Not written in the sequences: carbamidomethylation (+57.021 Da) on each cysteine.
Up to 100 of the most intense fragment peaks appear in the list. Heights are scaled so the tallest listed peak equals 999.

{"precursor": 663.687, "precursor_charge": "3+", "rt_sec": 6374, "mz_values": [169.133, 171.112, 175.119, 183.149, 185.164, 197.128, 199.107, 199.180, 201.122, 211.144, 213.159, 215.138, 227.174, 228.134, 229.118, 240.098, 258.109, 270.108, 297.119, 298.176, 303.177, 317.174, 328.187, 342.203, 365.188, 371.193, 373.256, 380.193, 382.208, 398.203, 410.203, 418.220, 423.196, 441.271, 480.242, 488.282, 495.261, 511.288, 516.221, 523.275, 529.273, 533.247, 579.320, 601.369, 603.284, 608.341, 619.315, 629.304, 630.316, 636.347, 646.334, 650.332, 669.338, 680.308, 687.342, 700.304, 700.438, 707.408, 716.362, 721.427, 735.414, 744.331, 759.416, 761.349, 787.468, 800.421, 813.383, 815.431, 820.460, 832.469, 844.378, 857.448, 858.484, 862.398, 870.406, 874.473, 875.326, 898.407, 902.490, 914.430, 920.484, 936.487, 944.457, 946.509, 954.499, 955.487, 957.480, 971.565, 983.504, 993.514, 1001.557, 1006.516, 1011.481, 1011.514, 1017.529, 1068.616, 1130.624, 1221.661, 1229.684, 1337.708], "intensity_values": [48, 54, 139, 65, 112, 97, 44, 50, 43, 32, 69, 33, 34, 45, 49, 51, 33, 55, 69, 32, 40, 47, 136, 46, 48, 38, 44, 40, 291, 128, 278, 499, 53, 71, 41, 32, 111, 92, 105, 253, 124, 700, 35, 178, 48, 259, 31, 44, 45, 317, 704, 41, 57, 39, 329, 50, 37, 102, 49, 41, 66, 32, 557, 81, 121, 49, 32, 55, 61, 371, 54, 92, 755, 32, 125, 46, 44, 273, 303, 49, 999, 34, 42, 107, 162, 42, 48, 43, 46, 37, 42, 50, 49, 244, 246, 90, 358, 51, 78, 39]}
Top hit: LNLM[+15.9949]DIVEVNPVLGYQR [90%]
Modifications: oxidation on M4
Calculated mass: 1988.0401 Da
Matched intensity: 10%
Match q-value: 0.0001
Source protein: Arginase (g.10894, A0A1B6F130)
Measured neutral mass: 1988.039 Da
Fragment annotation:
175.119  y1+
228.134  b2+
303.177  y2+
603.284  b5+
619.315  y5-NH3+
636.347  y5+
716.362  b6+
735.414  y6+
815.431  b7+
832.469  y7+
946.509  y8+
Likely also present: IVDLLVDPLGPGLGTPEQR [z=3] - b2+ 213.159, b3+ 328.187, b4+ 441.271, y4+ 529.273, y5+ 630.316, y6+ 687.342, y7+ 800.421, y8+ 857.448, y9+ 954.499, y10+ 1011.514, y12+ 1221.661

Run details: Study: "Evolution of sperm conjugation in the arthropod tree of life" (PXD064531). Experimental condition: organism: Cuerna striata; material: spermatostyles (pooled from several males); extract: SDS-PAGE gel slice, in-gel tryptic digest; fraction: gel slice 3. Enzyme used for proteolysis: trypsin. MS used: Orbitrap Fusion Lumos.